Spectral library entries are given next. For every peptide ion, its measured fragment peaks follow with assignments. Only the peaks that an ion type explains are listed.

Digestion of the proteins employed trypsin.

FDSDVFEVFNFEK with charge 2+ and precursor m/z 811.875
102.055, 55 <imm. E>
120.081, 999 <imm. F>
203.066, 80 <internal DS>
235.108, 284 <a2>
247.145, 67 <internal VF>
258.145, 54 <y2-H2O>
263.103, 434 <b2>
277.119, 122 <internal FE>
300.082, 70 <internal DSD-H2O>
302.134, 89 <internal SDV>
318.093, 140 <internal DSD>
350.134, 75 <b3>
376.187, 117 <internal VFE>
417.160, 102 <internal DSDV>
423.225, 164 <y3>
447.151, 149 <b4-H2O>
465.162, 326 <b4>
537.266, 247 <y4>
564.223, 81 <b5>
637.301, 100 <y10 2+>
684.334, 447 <y5>
729.336, 68 <y12-H2O 2+>
783.402, 338 <y6>
894.433, 75 <y7-H2O>
912.447, 387 <y7>
1042.493, 63 <y8-NH3>
1059.515, 856 <y8>
1158.587, 154 <y9>
1273.605, 83 <y10>
1360.645, 179 <y11>
1475.680, 55 <y12>
Probability: 99%